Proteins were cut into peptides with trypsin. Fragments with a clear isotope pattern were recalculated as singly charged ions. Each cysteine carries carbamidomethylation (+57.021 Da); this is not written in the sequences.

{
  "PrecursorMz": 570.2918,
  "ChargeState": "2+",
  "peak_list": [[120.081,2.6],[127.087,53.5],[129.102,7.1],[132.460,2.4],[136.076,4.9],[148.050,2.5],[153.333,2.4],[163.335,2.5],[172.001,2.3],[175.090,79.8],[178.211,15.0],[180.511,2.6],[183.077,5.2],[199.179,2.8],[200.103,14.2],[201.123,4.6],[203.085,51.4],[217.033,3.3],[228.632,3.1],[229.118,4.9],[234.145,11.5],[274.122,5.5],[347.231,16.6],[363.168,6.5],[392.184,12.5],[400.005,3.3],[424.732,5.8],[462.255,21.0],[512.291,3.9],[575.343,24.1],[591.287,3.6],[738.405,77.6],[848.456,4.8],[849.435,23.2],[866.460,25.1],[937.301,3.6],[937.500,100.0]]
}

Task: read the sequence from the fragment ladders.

Precursor: m/z 570.2918; charge: 2+; neutral mass: 1138.569 Da.

For the y series, read from the C-terminus and start from water plus a proton (19.018):
y2 234.145: +215.127 = a gap (could be K + S, in either order)
y3 347.231: +113.086 = L/I
y4 462.255: +115.024 = D
y5 575.343: +113.088 = L/I
y6 738.405: +163.062 = Y
y7 866.460: +128.055 = Q
y8 937.500: +71.040 = A
Subtracting the last y ion from MH+: 202.08 = a gap (could be A + M, or D + S, or T + T, in either order)

b series from the N-terminal end, starting value H+ (1.007):
b2 203.085: +202.078 = a gap (could be A + M, or D + S, or T + T, in either order)
b3 274.122: +71.037 = A

The steps fix [gap 202.078]AQYLDL[gap 215.127], where a mass stands for residues that they leave open. Read L as L or I.

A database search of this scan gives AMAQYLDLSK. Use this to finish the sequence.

AM accounts for the 202.078 gap (calc. 202.078).
SK accounts for the 215.127 gap (calc. 215.127).
Whole peptide: calculated 1138.569 Da, measured 1138.569.

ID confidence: 99%
Ion assignments:
234.15 y2
347.23 y3
462.26 y4
575.34 y5
738.41 y6
866.46 y7
937.50 y8
203.09 b2
274.12 b3
129.10 y1-H2O
848.46 y7-H2O
849.44 y7-NH3
424.73 y7-H2O^2+
175.09 a2
200.10 int AQ
201.12 int LS
229.12 int LD
363.17 int AQY
392.18 int YLD
136.08 Imm-Y